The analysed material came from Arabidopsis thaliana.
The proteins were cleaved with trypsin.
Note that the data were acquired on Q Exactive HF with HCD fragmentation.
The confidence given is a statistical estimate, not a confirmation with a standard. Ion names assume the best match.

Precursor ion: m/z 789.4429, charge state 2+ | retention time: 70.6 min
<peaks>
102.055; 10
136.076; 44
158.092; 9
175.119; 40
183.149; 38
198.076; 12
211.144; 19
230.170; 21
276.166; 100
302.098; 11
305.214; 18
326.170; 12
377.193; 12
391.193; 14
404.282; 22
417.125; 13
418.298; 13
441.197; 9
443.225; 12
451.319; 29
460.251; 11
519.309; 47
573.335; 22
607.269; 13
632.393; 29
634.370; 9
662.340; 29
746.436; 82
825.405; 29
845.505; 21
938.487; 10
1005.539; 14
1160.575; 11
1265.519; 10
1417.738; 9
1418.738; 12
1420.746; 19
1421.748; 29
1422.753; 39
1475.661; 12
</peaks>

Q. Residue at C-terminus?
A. That is arginine (R).

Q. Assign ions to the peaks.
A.
y1	175.119
y2	276.166
y4	460.251
y5	573.335
y10	1160.575
b1	418.298
b3	634.370
b6	1005.539
y1-NH3	158.092
y4-NH3	443.225
imm. E	102.055
whole tag	305.214

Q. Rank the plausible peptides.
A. (+304.21)-LSELEELPSTR
Posterior probability: 0.99
Could also be: -

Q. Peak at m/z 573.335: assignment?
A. The ion y5 accounts for m/z 573.335: the last 5 residues (LPSTR), charge 1+.

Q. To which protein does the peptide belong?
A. Probable ATP-dependent DNA helicase CHR12 (CHR12, F4J9M5), residues 119 to 129; number of other genes with the same peptide: 4.

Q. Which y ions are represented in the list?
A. y1, y2, y4, y5 and y10.